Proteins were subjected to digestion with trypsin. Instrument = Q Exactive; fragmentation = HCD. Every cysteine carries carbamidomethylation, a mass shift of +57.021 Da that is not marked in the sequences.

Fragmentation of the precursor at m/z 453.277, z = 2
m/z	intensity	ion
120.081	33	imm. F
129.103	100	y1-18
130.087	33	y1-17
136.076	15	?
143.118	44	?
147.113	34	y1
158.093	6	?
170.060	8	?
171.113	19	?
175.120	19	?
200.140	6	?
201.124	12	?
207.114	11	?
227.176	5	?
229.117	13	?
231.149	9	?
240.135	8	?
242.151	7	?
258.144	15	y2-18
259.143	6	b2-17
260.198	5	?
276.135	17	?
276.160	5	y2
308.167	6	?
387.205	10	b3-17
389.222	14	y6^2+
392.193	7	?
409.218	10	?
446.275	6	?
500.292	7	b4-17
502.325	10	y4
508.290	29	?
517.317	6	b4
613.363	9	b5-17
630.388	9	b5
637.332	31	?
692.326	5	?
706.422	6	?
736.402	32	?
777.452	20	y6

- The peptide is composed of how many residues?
  Its length is 7 residues.

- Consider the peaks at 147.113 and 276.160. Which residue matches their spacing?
  With a residue mass of 129.043, glutamate (E) matches the gap of 129.047.

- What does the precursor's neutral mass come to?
  The value is 904.539 Da, the product of (m/z − 1.00728) and 2.

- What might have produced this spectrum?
  KFQLLEK (confidence 0.98)

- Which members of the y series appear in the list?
  y1, y2, y4 and y6.

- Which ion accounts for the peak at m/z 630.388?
  m/z 630.388: b5, the first 5 residues (KFQLL), charge 1+.

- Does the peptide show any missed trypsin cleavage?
  Yes; the enzyme missed 1, after K1.